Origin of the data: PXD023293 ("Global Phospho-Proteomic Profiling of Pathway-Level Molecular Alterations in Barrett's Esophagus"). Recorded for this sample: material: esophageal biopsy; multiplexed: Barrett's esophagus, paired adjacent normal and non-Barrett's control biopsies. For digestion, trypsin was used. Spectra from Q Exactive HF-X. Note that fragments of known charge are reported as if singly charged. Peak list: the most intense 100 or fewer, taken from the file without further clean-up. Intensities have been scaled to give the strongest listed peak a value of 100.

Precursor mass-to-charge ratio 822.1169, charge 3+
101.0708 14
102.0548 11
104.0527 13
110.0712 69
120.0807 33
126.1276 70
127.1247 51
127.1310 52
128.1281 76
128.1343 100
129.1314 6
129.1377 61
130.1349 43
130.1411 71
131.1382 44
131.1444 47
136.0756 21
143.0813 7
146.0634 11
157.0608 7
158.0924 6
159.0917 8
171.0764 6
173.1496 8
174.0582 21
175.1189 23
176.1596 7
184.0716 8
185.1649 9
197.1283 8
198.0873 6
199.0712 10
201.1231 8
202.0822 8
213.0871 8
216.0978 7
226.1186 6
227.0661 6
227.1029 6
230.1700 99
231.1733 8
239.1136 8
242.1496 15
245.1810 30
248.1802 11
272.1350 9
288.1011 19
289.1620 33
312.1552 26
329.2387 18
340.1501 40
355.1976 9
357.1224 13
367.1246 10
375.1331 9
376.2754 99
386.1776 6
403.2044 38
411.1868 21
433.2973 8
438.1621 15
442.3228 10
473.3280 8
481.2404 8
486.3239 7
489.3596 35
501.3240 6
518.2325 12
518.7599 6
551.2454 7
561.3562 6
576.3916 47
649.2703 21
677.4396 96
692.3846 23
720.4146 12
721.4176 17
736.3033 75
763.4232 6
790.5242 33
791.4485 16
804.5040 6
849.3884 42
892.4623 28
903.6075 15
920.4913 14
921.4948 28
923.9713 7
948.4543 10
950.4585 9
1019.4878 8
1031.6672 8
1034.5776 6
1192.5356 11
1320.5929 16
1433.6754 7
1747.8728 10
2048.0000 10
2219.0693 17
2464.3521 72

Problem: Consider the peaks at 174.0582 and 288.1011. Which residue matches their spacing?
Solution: A difference of 114.0429 is observed; it matches asparagine (N), residue mass 114.0429.

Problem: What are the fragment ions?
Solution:
101.0708,imm(Q)
102.0548,imm(E)
104.0527,imm(M)
126.1276,reporter ion
127.1247,reporter ion
127.1310,reporter ion
128.1281,reporter ion
128.1343,reporter ion
129.1314,reporter ion
129.1377,reporter ion
130.1349,reporter ion
130.1411,reporter ion
131.1382,reporter ion
131.1444,reporter ion
146.0634,a1
174.0582,b1
230.1700,intact tag
231.1733,intact tag iso1
245.1810,y2 2+
288.1011,b2
357.1224,b3-H2O
375.1331,b3
376.2754,y1
489.3596,y2
576.3916,y3
677.4396,y4
790.5242,y5
903.6075,y6
1031.6672,y7
1192.5356,b8
1320.5929,b9
1433.6754,b10

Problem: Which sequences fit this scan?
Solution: (ac)-MNSSDEEK(tmt)QLQLITSLK(tmt), probability 99%

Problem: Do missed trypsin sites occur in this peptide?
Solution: 1, on the C-terminal side of K8.

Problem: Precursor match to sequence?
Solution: The m/z should be 822.1172 in theory, so the error is -0.3 ppm.